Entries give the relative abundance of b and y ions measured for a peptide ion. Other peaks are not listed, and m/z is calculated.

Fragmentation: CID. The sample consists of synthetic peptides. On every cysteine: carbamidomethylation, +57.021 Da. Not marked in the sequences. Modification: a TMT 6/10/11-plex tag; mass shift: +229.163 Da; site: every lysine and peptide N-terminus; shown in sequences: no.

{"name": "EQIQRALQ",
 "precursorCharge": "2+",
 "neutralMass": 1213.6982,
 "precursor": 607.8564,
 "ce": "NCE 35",
 "x": [1068.636,955.552,884.515,856.500,728.441,615.357,600.355,534.822,487.299,478.280,442.761,428.754,359.213,331.198,260.160],
 "rel_int": [10,5,1,25,27,6,37,100,33,47,52,9,19,10,5],
 "label": ["b7","b6","b5","y7","y6","y5","b3","b7(2+)","y4","b6(2+)","b5(2+)","y7(2+)","b1","y3","y2"]}

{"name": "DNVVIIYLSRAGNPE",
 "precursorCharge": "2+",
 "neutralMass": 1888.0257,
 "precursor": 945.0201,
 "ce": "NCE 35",
 "x": [1644.927,1544.843,1530.884,1473.863,1430.800,1402.826,1331.732,1246.724,1232.663,1159.692,1119.579,1046.608,1006.495,883.545,871.494,843.432,822.967,772.925,770.461,765.946,737.435,730.348,715.904,701.916,657.377,643.316,560.293,558.308,487.215,459.240,345.197],
 "rel_int": [9,35,3,2,15,6,76,7,100,18,92,35,84,67,16,32,85,2,96,9,6,27,2,27,100,10,1,74,1,45,23],
 "label": ["b13","y14","b12","b11","y13","b10","y12","b9","y11","b8","y10","b7","y9","b6","b14(2+)","y8","b13(2+)","y14(2+)","b5","b12(2+)","b11(2+)","y7","y13(2+)","b10(2+)","b4","y6","y10(2+)","b3","y5","b2","b1"]}

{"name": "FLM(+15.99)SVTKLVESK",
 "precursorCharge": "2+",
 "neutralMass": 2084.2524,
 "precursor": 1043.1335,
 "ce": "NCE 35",
 "x": [1709.991,1709.028,1622.959,1595.944,1493.917,1448.909,1394.848,1361.877,1281.764,1262.808,1161.761,924.506,855.018,823.459,811.983,804.503,798.476,747.462,724.958,724.390,697.928,691.419,681.442,641.386,637.358,631.908,592.350,581.384,490.323,463.308,377.239,376.276],
 "rel_int": [33,15,77,28,50,61,34,17,35,69,44,33,31,63,50,69,11,16,25,9,9,50,21,7,14,14,76,15,37,100,37,44],
 "label": ["b11","y11","b10","y10","b9","y9","b8","y8","b7","y7","y6","b6","y11(2+)","b5","b10(2+)","y5","y10(2+)","b9(2+)","y9(2+)","b4","b8(2+)","y4","y8(2+)","b7(2+)","b3","y7(2+)","y3","y6(2+)","b2","y2","b1","y1"]}

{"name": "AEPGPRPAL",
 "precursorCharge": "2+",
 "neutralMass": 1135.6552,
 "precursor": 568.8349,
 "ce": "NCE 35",
 "x": [837.478,836.462,707.420,610.367,584.324,553.346,527.303,503.288,467.769,430.250,419.243,301.207,300.192],
 "rel_int": [5,6,100,1,10,3,2,9,1,97,37,12,8],
 "label": ["b6","y8","y7","y6","b4","y5","b3","b8(2+)","b7(2+)","b2","b6(2+)","b1","y3"]}

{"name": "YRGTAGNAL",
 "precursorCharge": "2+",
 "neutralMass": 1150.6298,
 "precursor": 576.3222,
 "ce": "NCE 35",
 "x": [1020.542,949.505,835.462,778.441,759.411,707.404,606.356,603.310,549.335,546.288,510.775,475.256,445.241,418.235,393.234,389.724,354.206,203.139],
 "rel_int": [6,20,9,6,6,3,1,1,9,3,80,100,1,10,6,4,6,4],
 "label": ["b8","b7","b6","b5","y8","b4","b3","y7","b2","y6","b8(2+)","b7(2+)","y5","b6(2+)","b1","b5(2+)","b4(2+)","y2"]}

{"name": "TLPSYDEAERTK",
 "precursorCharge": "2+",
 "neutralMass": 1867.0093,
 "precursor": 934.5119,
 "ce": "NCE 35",
 "x": [1537.806,1492.748,1424.722,1391.700,1327.669,1240.637,1235.599,1106.557,1077.574,1035.520,962.547,906.477,833.504,791.450,769.407,762.467,746.878,712.865,696.354,633.424,628.387,620.822,539.291,481.777,477.323,444.302,376.276,331.218],
 "rel_int": [13,2,100,5,6,6,18,4,11,15,72,71,26,6,19,3,5,23,7,26,3,1,1,6,6,39,9,23],
 "label": ["y11","b11","y10","b10","y9","y8","b9","b8","y7","b7","y6","b6","y5","b5","y11(2+)","y4","b11(2+)","y10(2+)","b10(2+)","y3","b4","y8(2+)","y7(2+)","y6(2+)","y2","b2","y1","b1"]}

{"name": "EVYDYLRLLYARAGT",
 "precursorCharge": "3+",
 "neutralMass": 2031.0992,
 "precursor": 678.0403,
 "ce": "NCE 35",
 "x": [1012.519,899.435,864.494,837.454,814.948,787.920,779.429,751.410,736.371,697.898,648.875,641.356,638.326,621.345,584.814,475.262,458.281,432.751,359.213],
 "rel_int": [1,7,7,6,5,2,5,5,49,3,100,2,10,3,7,2,3,1,3],
 "label": ["b6","b5","y8","y14(2+)","b11(2+)","y13(2+)","b10(2+)","y7","b4","b9(2+)","y11(2+)","b8(2+)","y6","b3","b7(2+)","y5","b2","y8(2+)","b1"]}